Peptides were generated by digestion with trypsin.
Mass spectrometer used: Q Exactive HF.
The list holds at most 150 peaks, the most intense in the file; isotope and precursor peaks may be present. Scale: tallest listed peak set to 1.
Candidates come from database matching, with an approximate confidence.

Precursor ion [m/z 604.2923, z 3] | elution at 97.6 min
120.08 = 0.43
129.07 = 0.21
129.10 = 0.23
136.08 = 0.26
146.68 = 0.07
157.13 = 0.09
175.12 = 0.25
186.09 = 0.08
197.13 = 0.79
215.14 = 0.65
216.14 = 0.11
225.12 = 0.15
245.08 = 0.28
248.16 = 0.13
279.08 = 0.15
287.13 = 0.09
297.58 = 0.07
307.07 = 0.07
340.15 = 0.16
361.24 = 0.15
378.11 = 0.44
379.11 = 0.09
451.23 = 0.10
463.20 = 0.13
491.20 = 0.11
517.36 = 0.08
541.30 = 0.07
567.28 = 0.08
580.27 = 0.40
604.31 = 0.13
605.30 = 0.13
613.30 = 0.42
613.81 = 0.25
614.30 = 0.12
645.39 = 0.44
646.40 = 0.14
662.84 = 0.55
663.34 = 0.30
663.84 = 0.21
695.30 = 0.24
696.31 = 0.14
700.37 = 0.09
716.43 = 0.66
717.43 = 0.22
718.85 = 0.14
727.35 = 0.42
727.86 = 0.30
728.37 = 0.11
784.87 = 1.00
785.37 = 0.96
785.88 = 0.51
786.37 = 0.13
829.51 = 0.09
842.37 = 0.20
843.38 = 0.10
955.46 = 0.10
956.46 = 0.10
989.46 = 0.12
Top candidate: EIDEVNRLFDEFER
Chance of being right: 0.99
Modified residues: none
Chemical formula: C79H119N21O28
Calculated monoisotopic mass: 1809.8533 Da
Precursor error: +1.0 ppm
Share of listed intensity explained: 58%
Cleavages seen: 10 of 13
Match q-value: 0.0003
Neutral mass: 1809.855 Da
Order not fixed by the main ion series: E1-I2, N6-R7, F12-E13
Matched peaks: 120.08 imm(F), 175.12 y1, 215.14 a2, 216.14 a2 iso1, 225.12 b2-18, 245.08 DE internal, 287.13 y2-17, 340.15 b3-18, 451.23 y3, 580.27 y4, 613.30 y9^2+, 613.81 y9^2+ iso1, 662.84 y10^2+, 663.34 y10^2+ iso1, 663.84 y10^2+ iso2, 695.30 y5, 718.85 y11-17^2+, 727.35 y11^2+, 784.87 y12^2+, 785.37 y12^2+ iso1, 785.88 y12^2+ iso2, 786.37 y12^2+ iso3, 842.37 y6, 843.38 y6 iso1, 955.46 y7, 956.46 y7 iso1